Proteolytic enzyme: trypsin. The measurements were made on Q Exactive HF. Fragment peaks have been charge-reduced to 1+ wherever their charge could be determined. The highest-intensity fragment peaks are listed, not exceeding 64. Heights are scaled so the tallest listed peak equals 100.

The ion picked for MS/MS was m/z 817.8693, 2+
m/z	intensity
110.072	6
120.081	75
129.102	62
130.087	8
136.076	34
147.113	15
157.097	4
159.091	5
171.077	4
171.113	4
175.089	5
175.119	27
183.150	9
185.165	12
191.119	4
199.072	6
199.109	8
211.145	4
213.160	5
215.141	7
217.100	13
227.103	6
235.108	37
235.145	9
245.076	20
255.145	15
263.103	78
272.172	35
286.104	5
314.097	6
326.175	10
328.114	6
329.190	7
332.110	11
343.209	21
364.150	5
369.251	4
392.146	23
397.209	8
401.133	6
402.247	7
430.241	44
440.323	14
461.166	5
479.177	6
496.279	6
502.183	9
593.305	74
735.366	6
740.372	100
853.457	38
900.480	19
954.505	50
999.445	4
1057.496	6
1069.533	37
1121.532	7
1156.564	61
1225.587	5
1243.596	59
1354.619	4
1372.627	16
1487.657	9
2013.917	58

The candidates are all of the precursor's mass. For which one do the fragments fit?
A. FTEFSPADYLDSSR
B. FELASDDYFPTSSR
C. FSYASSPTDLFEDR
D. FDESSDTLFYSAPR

D

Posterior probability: 99%
Fragment matches: Imm-F (120.08) | Imm-Y (136.08) | y1+ (175.12) | internal TL (215.14) | a2+ (235.11) | internal DE (245.08) | y2-NH3+ (255.15) | b2+ (263.10) | y2+ (272.17) | internal DES-H2O (314.10) | internal DES (332.11) | y3+ (343.21) | a3+ (364.15) | b3+ (392.15) | y4+ (430.24) | b4-H2O+ (461.17) | b4+ (479.18) | y5+ (593.31) | y6+ (740.37) | y7+ (853.46) | y8+ (954.51) | y9+ (1069.53) | y10+ (1156.56) | y11-H2O+ (1225.59) | y11+ (1243.60) | y12-H2O+ (1354.62) | y12+ (1372.63) | y13+ (1487.66)